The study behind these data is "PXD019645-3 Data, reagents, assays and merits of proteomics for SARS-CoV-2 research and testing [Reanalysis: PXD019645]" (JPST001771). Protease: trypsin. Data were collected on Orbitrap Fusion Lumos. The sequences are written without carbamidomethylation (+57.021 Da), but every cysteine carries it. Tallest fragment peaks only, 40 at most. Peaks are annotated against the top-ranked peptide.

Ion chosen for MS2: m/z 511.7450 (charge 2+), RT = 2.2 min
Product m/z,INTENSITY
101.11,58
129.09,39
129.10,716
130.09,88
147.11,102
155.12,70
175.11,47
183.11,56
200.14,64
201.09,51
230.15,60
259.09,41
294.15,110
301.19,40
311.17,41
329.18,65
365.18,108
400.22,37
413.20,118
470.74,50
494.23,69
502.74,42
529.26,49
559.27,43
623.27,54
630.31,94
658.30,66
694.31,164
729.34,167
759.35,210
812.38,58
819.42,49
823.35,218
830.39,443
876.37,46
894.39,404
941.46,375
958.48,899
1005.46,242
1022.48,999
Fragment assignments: y1 = 147.11; y2 = 294.15; y3 = 365.18; y4 = 494.23; y5 = 623.27; y6 = 694.31; y7 = 823.35; y8 = 894.39; b2 = 200.14; b3 = 329.18; b4 = 400.22; b5 = 529.26; b6 = 658.30; b7 = 729.34; b8 = 876.37; y1-H2O = 129.10; y1-NH3 = 130.09; y2-CH4SO = 230.15; y5-CH4SO = 559.27; y7-CH4SO = 759.35; y8-CH4SO = 830.39; b2-NH3 = 183.11; b3-H2O = 311.17; b8-CH4SO = 812.38; a1 = 101.11; a3 = 301.19; a6 = 630.31; precursor-H2O 2+ = 502.74; precursor = 1022.48
Matches:
- KAEAEEAM[Oxidation]K (confidence 99%)
Modified residues: oxidation on M8 | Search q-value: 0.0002 | Measured neutral mass: 1021.475 Da